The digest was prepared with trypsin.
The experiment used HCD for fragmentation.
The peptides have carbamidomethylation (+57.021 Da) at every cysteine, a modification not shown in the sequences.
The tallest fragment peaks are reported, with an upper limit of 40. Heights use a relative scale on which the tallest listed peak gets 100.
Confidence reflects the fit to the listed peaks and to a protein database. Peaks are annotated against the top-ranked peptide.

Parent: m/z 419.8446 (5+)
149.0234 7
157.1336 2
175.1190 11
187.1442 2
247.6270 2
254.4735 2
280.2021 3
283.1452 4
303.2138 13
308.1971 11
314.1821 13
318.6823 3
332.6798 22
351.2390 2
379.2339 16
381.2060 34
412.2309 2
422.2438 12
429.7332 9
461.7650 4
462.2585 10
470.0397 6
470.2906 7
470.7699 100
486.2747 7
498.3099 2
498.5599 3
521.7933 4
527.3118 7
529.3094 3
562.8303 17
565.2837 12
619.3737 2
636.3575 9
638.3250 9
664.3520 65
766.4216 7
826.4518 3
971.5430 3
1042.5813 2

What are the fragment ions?
  175.1190 y1 +R
  303.2138 y2 +K
  529.3094 y4 +PE
  422.2438 y7++ +SAR
  470.7699 y8++ +P
  314.1821 y8+++
  527.3118 y9++ +I
  562.8303 y10++ +A
  619.3737 y11++ +L
  247.6270 b4++
  565.2837 b5 +A
  283.1452 b5++
  664.3520 b6 +V
  332.6798 b6++
  381.2060 b7++ +P
  254.4735 b7+++
  429.7332 b8++ +P
  971.5430 b9 +L
  486.2747 b9++
  1042.5813 b10 +A
  521.7933 b10++
  826.4518 y7-NH3
  461.7650 y8-H2O++
  462.2585 y8-NH3++
  636.3575 a6
  308.1971 internal-PPL
  379.2339 internal-PPLA
  412.2309 internal-PSAR
  638.3250 internal-PSARPE

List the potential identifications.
{"RHEAAVPPLAIPSARPEKR": 0.99}

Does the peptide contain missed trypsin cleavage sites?
Missed after R1 and K18; count 2.

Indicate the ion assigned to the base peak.
The peak at m/z 470.7699 comes from y8++, that is, the last 8 residues (PSARPEKR), charge 2+.